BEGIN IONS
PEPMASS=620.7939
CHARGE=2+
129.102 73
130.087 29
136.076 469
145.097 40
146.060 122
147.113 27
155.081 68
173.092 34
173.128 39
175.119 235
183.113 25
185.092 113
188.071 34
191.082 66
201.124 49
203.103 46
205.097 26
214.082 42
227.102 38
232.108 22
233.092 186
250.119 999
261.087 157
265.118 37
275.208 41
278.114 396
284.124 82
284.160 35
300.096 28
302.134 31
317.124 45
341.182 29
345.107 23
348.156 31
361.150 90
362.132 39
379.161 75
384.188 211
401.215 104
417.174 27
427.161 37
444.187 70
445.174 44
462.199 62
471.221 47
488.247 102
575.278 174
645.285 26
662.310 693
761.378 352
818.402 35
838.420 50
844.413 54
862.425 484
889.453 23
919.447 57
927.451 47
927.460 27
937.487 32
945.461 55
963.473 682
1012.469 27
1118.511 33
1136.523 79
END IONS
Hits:
- NYTTVSSSPER	0.99
Mods: none | Formula: C51H81N15O21 | Cleavages seen: 8 of 10 | Neutral mass: 1239.573 Da | Order not fixed by the main ion series: N1-Y2, P9-E10
Peaks accounted for:
imm Y 136.076
internal TV-CO 173.128
y1 175.119
internal TV-H2O 183.113
internal SP 185.092
internal TV 201.124
internal TT 203.103
internal PE 227.102
a2 250.119
b2-NH3 261.087
internal YT 265.118
b2 278.114
b3-H2O 361.150
b3-NH3 362.132
b3 379.161
y3-NH3 384.188
y3 401.215
b4-H2O 462.199
y4-NH3 471.221
y4 488.247
y5 575.278
y6-NH3 645.285
y6 662.310
y7 761.378
y8-H2O 844.413
y8 862.425
y9-H2O 945.461
y9 963.473

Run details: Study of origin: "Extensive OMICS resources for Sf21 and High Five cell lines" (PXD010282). The study's record names Spodoptera frugiperda and Trichoplusia ni. Experimental condition: strain: Sf21; material: cells; extract: tryptic peptides, high pH reversed-phase prefractionated; method: MaxQuant Andromeda peak list, HCD FTMS. The protease used was trypsin. Processing: isotope clusters collapsed and converted to charge 1; other peaks left as measured.